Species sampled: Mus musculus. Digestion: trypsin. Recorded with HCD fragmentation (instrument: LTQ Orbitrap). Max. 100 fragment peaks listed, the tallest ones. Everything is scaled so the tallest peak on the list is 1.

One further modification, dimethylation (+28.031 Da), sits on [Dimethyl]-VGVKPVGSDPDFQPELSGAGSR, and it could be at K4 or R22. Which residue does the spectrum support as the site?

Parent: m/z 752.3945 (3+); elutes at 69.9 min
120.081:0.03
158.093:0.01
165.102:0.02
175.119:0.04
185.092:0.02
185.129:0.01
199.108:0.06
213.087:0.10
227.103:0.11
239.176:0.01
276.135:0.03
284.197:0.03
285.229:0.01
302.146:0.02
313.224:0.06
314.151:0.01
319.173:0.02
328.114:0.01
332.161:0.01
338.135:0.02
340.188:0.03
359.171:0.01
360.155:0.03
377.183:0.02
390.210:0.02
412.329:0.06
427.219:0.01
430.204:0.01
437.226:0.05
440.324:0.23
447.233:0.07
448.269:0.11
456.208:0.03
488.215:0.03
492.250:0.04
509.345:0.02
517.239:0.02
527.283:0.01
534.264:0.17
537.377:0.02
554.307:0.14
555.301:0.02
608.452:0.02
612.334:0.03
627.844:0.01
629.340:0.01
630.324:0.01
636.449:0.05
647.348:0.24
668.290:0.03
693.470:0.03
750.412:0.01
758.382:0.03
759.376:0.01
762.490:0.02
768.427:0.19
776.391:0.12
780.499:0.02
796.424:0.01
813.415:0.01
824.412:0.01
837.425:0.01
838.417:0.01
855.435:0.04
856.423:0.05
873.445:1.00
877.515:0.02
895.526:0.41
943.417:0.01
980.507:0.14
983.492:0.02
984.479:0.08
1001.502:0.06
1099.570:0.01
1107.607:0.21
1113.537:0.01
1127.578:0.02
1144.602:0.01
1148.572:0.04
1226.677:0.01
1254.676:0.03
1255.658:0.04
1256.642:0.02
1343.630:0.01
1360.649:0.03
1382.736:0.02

So it is K4: [Dimethyl]-VGVK[Dimethyl]PVGSDPDFQPELSGAGSR. The fragment evidence, y7 at 647.348, y9 at 873.445 and b9 at 895.526, agrees with K4 but not with R22.

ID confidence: 90%
What each peak is:
- 120.081: F immonium
- 158.093: y1-NH3
- 175.119: y1
- 185.092: int(DP-CO)
- 185.129: b2
- 199.108: int(PE-CO)
- 213.087: int(DP)
- 227.103: int(PE)
- 276.135: int(FQ)
- 284.197: b3
- 302.146: y3-NH3
- 313.224: int(GVK[Dimethyl])
- 319.173: y3
- 328.114: int(DPD)
- 340.188: int(PEL)
- 360.155: int(PDF)
- 390.210: y4
- 412.329: a4
- 427.219: int(PELS)
- 430.204: y5-NH3
- 437.226: y9^2
- 440.324: b4
- 447.233: y5
- 448.269: b9^2
- 456.208: int(PVGSD)
- 488.215: int(PDFQ)
- 492.250: y10-H2O^2
- 517.239: y6-NH3
- 534.264: y6
- 537.377: b5
- 554.307: b11^2
- 608.452: a6
- 627.844: b12^2
- 629.340: y7-H2O
- 630.324: y7-NH3
- 636.449: b6
- 647.348: y7
- 693.470: b7
- 758.382: y8-H2O
- 762.490: b8-H2O
- 776.391: y8
- 780.499: b8
- 855.435: y9-H2O
- 856.423: y9-NH3
- 873.445: y9
- 877.515: b9-H2O
- 895.526: b9
- 983.492: y10-H2O
- 984.479: y10-NH3
- 1001.502: y10
- 1107.607: b11
- 1148.572: y11
- 1226.677: a12
- 1254.676: b12
- 1343.630: y13-NH3
- 1360.649: y13
- 1382.736: b13